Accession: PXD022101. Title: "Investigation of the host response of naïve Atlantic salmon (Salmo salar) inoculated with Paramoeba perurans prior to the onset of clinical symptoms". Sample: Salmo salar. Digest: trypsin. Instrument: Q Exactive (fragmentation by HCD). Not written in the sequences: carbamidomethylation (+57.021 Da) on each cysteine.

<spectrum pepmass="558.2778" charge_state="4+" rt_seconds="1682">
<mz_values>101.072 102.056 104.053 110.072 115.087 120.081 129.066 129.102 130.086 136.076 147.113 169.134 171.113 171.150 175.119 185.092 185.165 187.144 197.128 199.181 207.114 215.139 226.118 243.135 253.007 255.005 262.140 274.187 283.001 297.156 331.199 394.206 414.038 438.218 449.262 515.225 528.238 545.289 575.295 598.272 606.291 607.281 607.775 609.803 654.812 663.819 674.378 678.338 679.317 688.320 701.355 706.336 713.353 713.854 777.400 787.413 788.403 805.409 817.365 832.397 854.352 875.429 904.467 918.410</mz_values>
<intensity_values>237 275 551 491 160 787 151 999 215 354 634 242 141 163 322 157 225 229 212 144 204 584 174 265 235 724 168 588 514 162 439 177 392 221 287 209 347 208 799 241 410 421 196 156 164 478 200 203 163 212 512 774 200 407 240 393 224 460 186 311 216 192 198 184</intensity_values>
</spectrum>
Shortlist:
#1 RPSAYMVVLGTHTEGGNEPSK, 0.99
Formula: C95H152N28O32S
Theoretical neutral mass: 2229.0848 Da
Precursor mass error: -1.2 ppm
Share of listed intensity explained: 43%
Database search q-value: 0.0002
Neutral mass: 2229.082 Da
Explained peaks: E immonium at 102.06 | M immonium at 104.05 | H immonium at 110.07 | y_1-18 at 129.10 | y_1-17 at 130.09 | Y immonium at 136.08 | y_1 at 147.11 | y_3 at 331.20 | b_7-18^2+ at 394.21 | y_10^2+ at 528.24 | b_5 at 575.30 | y_12-18^2+ at 598.27 | y_12^2+ at 607.28 | y_13-18^2+ at 654.81 | y_13^2+ at 663.82 | a_6 at 678.34 | y_7 at 688.32 | b_6 at 706.34 | y_14^2+ at 713.35 | b_7 at 805.41 | y_8 at 817.37 | b_8 at 904.47 | y_9 at 918.41